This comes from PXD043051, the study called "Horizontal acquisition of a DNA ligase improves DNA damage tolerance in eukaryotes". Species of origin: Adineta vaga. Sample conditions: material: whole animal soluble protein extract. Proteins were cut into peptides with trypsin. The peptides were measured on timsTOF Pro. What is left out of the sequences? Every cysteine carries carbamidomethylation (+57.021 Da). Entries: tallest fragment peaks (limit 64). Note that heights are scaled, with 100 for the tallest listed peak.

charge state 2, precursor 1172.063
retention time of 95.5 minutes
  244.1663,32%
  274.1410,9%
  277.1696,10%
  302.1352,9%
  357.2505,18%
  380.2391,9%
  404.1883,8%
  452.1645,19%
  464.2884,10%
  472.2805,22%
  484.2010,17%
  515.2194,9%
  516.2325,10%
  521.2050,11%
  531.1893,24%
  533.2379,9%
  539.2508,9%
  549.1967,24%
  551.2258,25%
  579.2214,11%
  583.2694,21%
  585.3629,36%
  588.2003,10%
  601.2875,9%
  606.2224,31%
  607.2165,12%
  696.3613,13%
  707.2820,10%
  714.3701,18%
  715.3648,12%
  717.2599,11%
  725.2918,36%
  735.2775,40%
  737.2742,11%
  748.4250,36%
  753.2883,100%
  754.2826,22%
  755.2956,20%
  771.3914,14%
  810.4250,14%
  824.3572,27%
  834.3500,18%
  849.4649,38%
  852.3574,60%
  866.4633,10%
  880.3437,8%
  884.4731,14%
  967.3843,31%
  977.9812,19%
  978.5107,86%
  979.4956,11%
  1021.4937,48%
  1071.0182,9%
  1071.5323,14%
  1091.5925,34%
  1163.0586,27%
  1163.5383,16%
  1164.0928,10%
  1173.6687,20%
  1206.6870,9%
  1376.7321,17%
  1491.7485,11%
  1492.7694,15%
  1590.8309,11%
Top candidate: SDVSCGFVDGDLIETYLDLPK, very strong
Formula: C103H159N23O37S
Theoretical neutral mass: 2342.0988 Da
Backbone bonds with an ion: 16 of 20
Precursor neutral mass: 2342.111 Da
Fragment annotation: y2 244.1663, a3 274.1410, b3 302.1352, y3 357.2505, y4 472.2805, a5 521.2050, b5-H2O 531.1893, b5 549.1967, y5 585.3629, b6 606.2224, a7 725.2918, b7-H2O 735.2775, y6 748.4250, b7 753.2883, a8 824.3572, b8-H2O 834.3500, y7 849.4649, b8 852.3574, b9 967.3843, y17++ 977.9812, y8 978.5107, y18++ 1021.4937, y19++ 1071.0182, y9 1091.5925, precursor-H2O++ 1163.0586, precursor-NH3++ 1163.5383, y12 1376.7321, y13 1491.7485, y14 1590.8309